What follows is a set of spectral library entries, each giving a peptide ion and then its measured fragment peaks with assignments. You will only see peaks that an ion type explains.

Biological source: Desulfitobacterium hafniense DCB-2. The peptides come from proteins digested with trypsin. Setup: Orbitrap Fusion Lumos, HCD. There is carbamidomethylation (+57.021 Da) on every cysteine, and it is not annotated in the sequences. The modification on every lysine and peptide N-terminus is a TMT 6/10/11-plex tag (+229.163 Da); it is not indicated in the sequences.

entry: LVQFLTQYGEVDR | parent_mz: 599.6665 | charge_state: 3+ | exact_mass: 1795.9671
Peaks
101.071 | 93 imm. Q
102.055 | 70 imm. E
120.081 | 747 imm. F
136.076 | 273 imm. Y
158.093 | 76 y_1-NH3
175.120 | 452 y_1
230.171 | 633 cleaved tag
273.120 | 105 y_2-NH3
315.261 | 195 a_1
343.256 | 408 b_1
350.136 | 90 internal YGE
389.217 | 107 y_3
414.329 | 69 a_2
442.325 | 551 b_2
542.390 | 108 a_3
570.384 | 1000 b_3
575.281 | 419 y_5
689.458 | 237 a_4
717.453 | 584 b_4
738.345 | 304 y_6
830.534 | 125 b_5
849.378 | 91 y_7-NH3
866.403 | 158 y_7
913.573 | 82 b_6-H2O
967.453 | 225 y_8
END
Confidence in the match: 0.99